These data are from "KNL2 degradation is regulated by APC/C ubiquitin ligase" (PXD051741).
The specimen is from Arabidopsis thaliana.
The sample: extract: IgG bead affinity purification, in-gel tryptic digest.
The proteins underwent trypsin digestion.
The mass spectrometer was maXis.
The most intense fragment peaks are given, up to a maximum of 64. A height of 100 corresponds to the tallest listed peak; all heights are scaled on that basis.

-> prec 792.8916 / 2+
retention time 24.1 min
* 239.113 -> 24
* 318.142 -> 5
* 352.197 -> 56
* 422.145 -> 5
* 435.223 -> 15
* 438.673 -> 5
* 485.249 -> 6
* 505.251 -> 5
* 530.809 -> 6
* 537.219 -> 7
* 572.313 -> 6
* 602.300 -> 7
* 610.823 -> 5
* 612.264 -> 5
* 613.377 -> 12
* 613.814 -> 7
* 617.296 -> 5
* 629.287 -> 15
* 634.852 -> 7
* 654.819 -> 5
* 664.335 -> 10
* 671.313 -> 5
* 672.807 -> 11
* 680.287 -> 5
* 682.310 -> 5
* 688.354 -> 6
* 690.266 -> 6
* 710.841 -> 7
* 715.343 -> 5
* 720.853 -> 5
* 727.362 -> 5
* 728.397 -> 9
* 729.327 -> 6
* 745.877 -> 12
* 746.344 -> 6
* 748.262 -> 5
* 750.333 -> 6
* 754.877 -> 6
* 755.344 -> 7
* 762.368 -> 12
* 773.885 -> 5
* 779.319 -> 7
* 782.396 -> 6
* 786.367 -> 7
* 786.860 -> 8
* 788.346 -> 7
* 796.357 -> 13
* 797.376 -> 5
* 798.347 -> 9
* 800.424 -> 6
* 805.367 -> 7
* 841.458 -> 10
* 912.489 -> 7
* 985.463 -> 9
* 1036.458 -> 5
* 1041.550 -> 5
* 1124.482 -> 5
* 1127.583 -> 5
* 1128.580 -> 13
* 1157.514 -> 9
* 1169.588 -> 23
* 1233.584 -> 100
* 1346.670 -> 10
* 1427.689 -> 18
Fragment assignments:
1233.584 → y12
617.296 → y12²⁺
1346.670 → y13
239.113 → b2
352.197 → b3
1169.588 → y12-CH4SO
Sequence: THIPVGAASM[Oxidation]NDISR
Probability correct: 60%
Lower-ranked matches: anything else - 40%
Neutral mass: 1583.769 Da